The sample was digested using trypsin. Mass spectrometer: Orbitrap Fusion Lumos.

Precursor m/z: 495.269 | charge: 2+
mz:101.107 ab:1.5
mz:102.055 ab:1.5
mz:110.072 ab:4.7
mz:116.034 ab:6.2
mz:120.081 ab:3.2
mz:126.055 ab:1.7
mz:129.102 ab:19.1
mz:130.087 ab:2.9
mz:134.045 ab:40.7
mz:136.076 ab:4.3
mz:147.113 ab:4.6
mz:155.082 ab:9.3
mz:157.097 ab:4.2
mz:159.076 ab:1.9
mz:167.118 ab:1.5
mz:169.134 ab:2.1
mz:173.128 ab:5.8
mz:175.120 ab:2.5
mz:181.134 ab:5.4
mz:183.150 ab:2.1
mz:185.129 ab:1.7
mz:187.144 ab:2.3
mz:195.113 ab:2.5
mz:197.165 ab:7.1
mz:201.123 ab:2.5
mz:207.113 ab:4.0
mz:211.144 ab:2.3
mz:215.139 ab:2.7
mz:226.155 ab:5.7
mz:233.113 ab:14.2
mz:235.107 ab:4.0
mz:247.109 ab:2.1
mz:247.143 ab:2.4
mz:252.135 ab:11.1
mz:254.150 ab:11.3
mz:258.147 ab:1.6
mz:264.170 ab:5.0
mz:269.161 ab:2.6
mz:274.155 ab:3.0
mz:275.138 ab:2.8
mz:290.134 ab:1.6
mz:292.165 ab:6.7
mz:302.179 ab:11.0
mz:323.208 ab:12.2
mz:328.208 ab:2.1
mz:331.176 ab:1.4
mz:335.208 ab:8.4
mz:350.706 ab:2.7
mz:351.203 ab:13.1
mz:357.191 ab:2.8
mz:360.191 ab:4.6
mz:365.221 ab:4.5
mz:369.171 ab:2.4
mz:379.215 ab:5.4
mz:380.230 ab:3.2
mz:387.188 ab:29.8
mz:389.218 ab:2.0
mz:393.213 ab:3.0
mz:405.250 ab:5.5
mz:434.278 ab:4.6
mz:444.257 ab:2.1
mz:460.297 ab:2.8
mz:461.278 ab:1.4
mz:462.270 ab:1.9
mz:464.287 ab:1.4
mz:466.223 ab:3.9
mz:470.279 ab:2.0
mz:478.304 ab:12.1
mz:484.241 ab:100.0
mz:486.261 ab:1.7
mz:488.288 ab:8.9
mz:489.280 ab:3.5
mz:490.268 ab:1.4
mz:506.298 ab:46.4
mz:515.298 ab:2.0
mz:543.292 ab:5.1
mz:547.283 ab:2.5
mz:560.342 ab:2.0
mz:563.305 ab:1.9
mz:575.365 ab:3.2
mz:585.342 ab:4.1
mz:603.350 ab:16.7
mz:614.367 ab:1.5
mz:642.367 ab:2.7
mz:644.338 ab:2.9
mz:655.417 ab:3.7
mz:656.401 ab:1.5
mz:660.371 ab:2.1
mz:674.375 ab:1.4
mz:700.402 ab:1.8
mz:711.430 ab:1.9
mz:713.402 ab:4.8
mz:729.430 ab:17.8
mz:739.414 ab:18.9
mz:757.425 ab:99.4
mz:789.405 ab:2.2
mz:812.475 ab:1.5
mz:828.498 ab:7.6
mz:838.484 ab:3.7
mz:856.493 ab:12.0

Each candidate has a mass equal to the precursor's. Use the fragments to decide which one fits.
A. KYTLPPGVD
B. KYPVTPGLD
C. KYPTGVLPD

A. Series b and y, matched ions: 15 for A, 5 for B and 7 for C.

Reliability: confident
Fragment assignments: 101.107 is a1, 116.034 is y1-H2O, 129.102 is int. GV-CO, 134.045 is y1, 136.076 is imm Y, 155.082 is int. PG, 157.097 is int. GV, 167.118 is int. PP-CO, 183.150 is int. LP-CO, 187.144 is int. TL-CO, 195.113 is int. PP, 211.144 is int. LP, 215.139 is int. TL, 233.113 is y2, 252.135 is int. PPG, 254.150 is int. PGV, 264.170 is a2, 274.155 is b2-H2O, 275.138 is b2-NH3, 290.134 is y3, 292.165 is b2, 302.179 is b5++, 350.706 is b6++, 351.203 is int. PPGV, 365.221 is a3, 379.215 is b7++, 387.188 is y4, 393.213 is b3, 478.304 is a4, 484.241 is y5, 486.261 is parent-H2O++, 488.288 is b4-H2O, 506.298 is b4, 585.342 is b5-H2O, 603.350 is b5, 700.402 is b6, 729.430 is a7, 739.414 is b7-H2O, 757.425 is b7, 828.498 is a8, 838.484 is b8-H2O, 856.493 is b8